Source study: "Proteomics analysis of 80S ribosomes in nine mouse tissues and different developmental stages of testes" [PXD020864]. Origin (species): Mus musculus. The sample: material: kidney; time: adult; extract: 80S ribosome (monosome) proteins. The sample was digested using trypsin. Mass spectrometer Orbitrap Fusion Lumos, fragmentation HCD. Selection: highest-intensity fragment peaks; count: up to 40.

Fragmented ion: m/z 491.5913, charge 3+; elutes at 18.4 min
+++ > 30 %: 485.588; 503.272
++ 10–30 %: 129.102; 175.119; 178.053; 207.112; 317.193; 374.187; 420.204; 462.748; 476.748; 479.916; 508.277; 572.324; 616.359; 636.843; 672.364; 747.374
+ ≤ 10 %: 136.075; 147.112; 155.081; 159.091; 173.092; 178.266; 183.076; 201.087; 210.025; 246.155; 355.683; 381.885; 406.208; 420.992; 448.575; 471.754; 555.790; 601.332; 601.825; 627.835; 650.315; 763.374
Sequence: EAEKRNELWAAR
Confidence: 0.99
Close rivals: n/a
Mods: none | Mass error: -0.7 ppm | Matched intensity: 62% | Bonds covered: 9 of 11 | Protein: Probable D-lactate dehydrogenase, mitochondrial (Ldhd, Q7TNG8) | Taxon: Mus musculus
Fragment ions: 175.119 = y1 | 246.155 = y2 | 317.193 = y3 | 503.272 = y4 | 616.359 = y5 | 508.277 = y8^2+ | 572.324 = y9^2+ | 381.885 = y9^3+ | 636.843 = y10^2+ | 672.364 = y11^2+ | 448.575 = y11^3+ | 201.087 = b2 | 627.835 = y10-H2O^2+ | 183.076 = b2-H2O | 355.683 = b6-H2O^2+ | 420.204 = b7-H2O^2+ | 476.748 = b8-H2O^2+ | 173.092 = a2 | 485.588 = precursor-H2O^3+ | 159.091 = immonium W